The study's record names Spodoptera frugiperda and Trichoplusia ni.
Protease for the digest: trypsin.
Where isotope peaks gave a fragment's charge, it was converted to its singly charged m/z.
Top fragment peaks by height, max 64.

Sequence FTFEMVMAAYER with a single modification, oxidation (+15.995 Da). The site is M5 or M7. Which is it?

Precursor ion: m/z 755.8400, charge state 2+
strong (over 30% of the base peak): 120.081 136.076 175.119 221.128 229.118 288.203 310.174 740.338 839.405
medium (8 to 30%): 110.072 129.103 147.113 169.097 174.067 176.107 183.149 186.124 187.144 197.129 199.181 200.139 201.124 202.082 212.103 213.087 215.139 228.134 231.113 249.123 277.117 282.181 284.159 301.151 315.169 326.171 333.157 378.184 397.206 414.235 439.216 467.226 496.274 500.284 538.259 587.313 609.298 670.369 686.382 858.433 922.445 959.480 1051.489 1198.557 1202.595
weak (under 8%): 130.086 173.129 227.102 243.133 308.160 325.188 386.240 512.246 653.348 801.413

The assignment to M5 agrees with y6 at 740.338 and y7 at 839.405, while the assignment to M7 does not. The modification is placed on M5, which gives FTFEM(ox)VMAAYER.

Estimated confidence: very strong
Fragment matches: 175.119 (y1); 467.226 (y3); 538.259 (y4); 609.298 (y5); 740.338 (y6); 839.405 (y7); 249.123 (b2); 922.445 (y8-64); 1051.489 (y9-64); 1198.557 (y10-64); 231.113 (b2-18); 378.184 (b3-18); 221.128 (a2); 120.081 (Imm-F); 136.076 (Imm-Y)